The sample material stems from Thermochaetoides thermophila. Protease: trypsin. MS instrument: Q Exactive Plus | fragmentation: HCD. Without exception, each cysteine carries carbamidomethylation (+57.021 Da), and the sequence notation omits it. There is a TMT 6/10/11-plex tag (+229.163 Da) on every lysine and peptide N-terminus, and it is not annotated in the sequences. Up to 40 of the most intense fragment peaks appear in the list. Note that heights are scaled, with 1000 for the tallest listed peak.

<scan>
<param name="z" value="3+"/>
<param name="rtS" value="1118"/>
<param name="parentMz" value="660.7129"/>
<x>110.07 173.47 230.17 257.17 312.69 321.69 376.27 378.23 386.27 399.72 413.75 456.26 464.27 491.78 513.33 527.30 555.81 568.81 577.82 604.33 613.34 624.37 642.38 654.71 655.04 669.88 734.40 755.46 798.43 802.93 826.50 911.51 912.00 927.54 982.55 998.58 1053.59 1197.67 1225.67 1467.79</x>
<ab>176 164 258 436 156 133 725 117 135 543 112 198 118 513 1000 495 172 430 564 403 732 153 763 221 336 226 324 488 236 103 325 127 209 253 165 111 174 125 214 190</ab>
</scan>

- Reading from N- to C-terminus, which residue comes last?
  Lysine, symbol K.

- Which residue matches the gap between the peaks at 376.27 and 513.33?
  Observed difference: 137.06. Matching residue: histidine (H). Residue mass: 137.06.

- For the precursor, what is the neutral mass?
  1979.117 Da, which is the difference m/z − 1.00728 multiplied by 3.

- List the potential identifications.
  RPAEDLAATALEHK 99%

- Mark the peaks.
  376.27 (y1+ +K), 513.33 (y2+ +H), 257.17 (y2++), 642.38 (y3+ +E), 321.69 (y3++), 755.46 (y4+ +L), 378.23 (y4++), 826.50 (y5+ +A), 413.75 (y5++), 927.54 (y6+ +T), 464.27 (y6++), 998.58 (y7+ +A), 386.27 (b1+ +R), 798.43 (b5+), 399.72 (b5++), 911.51 (b6+ +L), 456.26 (b6++), 982.55 (b7+ +A), 491.78 (b7++), 1053.59 (b8+ +A), 527.30 (b8++), 577.82 (b9++ +T), 1225.67 (b10+ +A), 613.34 (b10++), 669.88 (b11++ +L), 1467.79 (b12+ +E), 734.40 (b12++), 802.93 (b13++ +H), 624.37 (y3-H2O+), 312.69 (y3-H2O++), 568.81 (b9-H2O++), 604.33 (b10-H2O++), 1197.67 (a10+), 654.71 (precursor-H2O+++), 655.04 (precursor-NH3+++), 110.07 (H immonium), 230.17 (tag ion)

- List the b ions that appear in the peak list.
  b1, b5, b6, b7, b8, b9, b10, b11, b12 and b13.

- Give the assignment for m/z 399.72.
  The ion observed at m/z 399.72 is b5++. It represents the first 5 residues (RPAED), charge 2+.

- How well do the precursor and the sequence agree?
  Referenced to the computed m/z of 660.7141, the error is -1.9 ppm.

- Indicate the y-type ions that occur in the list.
  y1, y2, y3, y4, y5, y6 and y7.